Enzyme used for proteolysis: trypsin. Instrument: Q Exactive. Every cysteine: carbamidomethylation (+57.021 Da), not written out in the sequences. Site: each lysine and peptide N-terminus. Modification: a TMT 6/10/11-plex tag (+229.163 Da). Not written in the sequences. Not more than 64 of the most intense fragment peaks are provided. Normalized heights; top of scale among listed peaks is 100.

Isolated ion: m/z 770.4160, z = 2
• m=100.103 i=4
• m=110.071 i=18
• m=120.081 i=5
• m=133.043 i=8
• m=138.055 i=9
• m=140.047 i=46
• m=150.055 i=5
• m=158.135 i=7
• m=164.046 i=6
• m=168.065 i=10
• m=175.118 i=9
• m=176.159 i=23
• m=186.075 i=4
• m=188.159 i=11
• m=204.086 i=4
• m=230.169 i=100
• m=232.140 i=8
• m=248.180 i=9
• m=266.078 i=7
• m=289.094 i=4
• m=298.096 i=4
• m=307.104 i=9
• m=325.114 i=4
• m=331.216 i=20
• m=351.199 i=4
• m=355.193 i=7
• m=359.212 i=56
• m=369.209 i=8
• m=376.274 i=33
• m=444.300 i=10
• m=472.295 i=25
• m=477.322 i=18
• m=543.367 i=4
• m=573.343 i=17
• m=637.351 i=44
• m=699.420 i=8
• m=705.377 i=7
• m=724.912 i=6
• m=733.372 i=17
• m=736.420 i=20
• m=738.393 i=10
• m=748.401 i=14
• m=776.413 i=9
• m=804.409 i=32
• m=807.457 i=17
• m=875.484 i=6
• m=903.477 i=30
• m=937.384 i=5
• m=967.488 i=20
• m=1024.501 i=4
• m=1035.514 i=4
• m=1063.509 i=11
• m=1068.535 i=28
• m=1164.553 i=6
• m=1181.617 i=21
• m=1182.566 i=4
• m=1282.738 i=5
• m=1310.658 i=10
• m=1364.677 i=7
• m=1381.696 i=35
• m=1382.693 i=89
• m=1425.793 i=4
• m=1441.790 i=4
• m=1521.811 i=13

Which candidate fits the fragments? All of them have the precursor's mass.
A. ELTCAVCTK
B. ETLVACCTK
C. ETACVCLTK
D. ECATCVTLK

ELTCAVCTK, option A.

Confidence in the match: very high, 99%
Annotation: intact tag 230.17; b1 359.21; y3 637.35; y1 376.27; b5 804.41; b6 903.48; y7 1068.54; b2 472.30; y8 1181.62; y6 967.49; y4 736.42; a1 331.22; y2 477.32; b4 733.37; b3 573.34; y5 807.46; b7 1063.51; a2 444.30; a5 776.41; immonium C(cam) 133.04; a4 705.38; b8 1164.55; a6 875.48; a7 1035.51